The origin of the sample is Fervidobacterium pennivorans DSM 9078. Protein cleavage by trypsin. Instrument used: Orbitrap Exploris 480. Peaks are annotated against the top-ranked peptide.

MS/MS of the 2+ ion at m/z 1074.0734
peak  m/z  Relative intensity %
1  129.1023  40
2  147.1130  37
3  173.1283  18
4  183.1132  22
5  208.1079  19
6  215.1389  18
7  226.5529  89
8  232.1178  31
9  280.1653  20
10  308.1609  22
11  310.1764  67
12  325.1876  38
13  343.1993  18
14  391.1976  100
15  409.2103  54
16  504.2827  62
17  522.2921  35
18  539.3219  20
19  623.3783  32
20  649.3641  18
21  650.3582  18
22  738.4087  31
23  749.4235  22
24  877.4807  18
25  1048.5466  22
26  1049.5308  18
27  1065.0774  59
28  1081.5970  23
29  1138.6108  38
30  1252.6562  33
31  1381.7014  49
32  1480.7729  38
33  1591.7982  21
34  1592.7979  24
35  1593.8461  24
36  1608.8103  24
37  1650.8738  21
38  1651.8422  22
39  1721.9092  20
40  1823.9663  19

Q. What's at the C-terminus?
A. Lysine [K].

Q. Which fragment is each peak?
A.
ion	m/z
y_1 +K	147.11
y_2 +Y	310.18
y_5 +TIV	623.38
y_6 +D	738.41
y_9 +PFV	1081.60
y_10 +G	1138.61
y_11 +N	1252.66
y_12 +E	1381.70
y_13 +V	1480.77
y_14 +Q	1608.81
y_15 +L	1721.91
b_3 +QPV	325.19
b_5 +TL	539.32
y_1-H2O	129.10
y_14-NH3	1591.80
b_2-H2O	208.11
b_3-NH3	308.16
b_4-NH3	409.21
b_5-NH3	522.29
b_6-H2O	649.36
b_6-NH3	650.36
b_7-NH3	749.42
b_8-H2O	877.48
b_10-H2O	1048.55
b_10-NH3	1049.53
p-H2O^2+	1065.08
internal TL	215.14
internal TLQ	343.20
y_14-NH3 isotope	1592.80

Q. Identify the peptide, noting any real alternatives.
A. QPVTLQVENGPFVDTIVYK
Assignment confidence: 99%

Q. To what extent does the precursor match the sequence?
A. With a calculated m/z of 1074.0728, the error comes to +0.6 ppm.

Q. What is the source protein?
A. ABC-type dipeptide transport system, periplasmic component (Ferpe_1462, H9UDD8), residues 253 to 271.

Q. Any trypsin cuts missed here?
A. It has none.